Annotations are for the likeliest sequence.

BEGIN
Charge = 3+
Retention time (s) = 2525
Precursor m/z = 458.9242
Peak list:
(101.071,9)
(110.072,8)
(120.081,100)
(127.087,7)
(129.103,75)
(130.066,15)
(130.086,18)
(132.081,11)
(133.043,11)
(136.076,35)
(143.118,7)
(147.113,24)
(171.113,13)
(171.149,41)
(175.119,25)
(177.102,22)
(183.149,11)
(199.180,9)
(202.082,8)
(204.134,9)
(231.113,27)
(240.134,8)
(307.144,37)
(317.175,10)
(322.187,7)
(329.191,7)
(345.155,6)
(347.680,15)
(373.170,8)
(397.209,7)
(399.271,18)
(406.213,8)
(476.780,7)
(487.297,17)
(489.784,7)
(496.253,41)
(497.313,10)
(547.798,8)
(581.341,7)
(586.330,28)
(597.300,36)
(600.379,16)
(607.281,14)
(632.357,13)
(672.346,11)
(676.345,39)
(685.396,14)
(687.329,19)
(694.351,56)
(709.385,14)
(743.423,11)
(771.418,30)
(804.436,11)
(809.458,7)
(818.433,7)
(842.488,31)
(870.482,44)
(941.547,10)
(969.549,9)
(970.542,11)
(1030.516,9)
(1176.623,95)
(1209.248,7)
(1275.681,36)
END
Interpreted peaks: 147.113 -> y1, 307.144 -> y2, 406.213 -> y3, 1176.623 -> y9, 1275.681 -> y10, 870.482 -> b7, 969.549 -> b8, 129.103 -> y1-H2O, 130.086 -> y1-NH3, 171.149 -> a2, 842.488 -> a7, 133.043 -> imm. C(cam)
Potential peptides:
* VVLRLEC[+57.0215]VVC[+57.0215]K (prob. 98%)
Modified residues: carbamidomethylation on C7 and carbamidomethylation on C10 | Molecular formula: C59H107N17O16S2 | Share of listed intensity explained: 33% | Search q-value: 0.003 | Organism: Candida albicans | Order not fixed by the main ion series: L3-C7

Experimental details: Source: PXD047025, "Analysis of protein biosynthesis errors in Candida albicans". In terms of species, the sample is from Candida albicans. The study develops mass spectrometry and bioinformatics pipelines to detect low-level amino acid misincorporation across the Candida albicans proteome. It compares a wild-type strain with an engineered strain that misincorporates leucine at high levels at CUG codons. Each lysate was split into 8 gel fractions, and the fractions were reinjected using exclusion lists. Sample conditions: strain: T0; genotype: wild type; material: cells; medium: YPD; time: exponential phase (OD 1.0-1.5). Digestion: trypsin. Spectrometer: Q Exactive.